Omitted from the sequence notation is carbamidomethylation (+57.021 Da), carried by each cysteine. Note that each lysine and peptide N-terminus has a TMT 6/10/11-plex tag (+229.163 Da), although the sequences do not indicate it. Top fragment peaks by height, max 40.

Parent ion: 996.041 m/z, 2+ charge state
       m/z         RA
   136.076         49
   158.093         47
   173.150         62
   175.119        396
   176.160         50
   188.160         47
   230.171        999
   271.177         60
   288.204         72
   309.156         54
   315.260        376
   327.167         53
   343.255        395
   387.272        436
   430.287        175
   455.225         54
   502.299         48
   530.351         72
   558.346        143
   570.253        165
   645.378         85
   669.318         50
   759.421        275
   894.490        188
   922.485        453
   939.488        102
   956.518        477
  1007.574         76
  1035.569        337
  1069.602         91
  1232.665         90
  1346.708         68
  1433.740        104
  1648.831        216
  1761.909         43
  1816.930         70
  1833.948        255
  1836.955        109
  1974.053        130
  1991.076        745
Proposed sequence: ISQSNYIPTQQDVLR
Conf.: secure
Chemical formula: C84[13C]4H144N23[15N]O28
Bond coverage: 11 of 14
From protein: Guanine nucleotide-binding protein G(i) subunit alpha-3 (GNAI3, P08754)
Species: Homo sapiens
Observed mass: 1990.067 Da
Residues whose order the peaks leave open: P8-Q11
Fragment ions:
230.171	tag ion
1991.076	prec+
956.518	y8+
922.485	b6+
387.272	y3+
175.119	y1+
343.255	b1+
315.260	a1+
1035.569	b7+
759.421	b5+
1648.831	y14+
894.490	a6+
430.287	b2+
570.253	int. PTQQD
558.346	b3+
1433.740	y12+
939.488	y8-NH3+
1069.602	y9+
1232.665	y10+
645.378	b4+
1007.574	a7+
530.351	a3+
288.204	y2+
1346.708	y11+
271.177	y2-NH3+
309.156	int. PTQ-H2O
455.225	int. PTQQ
327.167	int. PTQ
669.318	int. PTQQDV
136.076	imm Y
502.299	y4+
158.093	y1-NH3+

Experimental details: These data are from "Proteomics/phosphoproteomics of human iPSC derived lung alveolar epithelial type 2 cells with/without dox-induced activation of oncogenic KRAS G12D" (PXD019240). The specimen is from Homo sapiens. Recorded for this sample: strain: iPSC line with NKX2-1 GFP and SFTPC tdTomato reporters; material: iPSC-derived alveolar epithelial type 2 cells; genotype: doxycycline-inducible KRAS G12D in AAVS1; extract: whole proteome; tmt mix: doxycycline vs vehicle. The proteins underwent trypsin digestion. Acquisition instrument: Q Exactive HF-X. Fragment peaks have been charge-reduced to 1+ wherever their charge could be determined.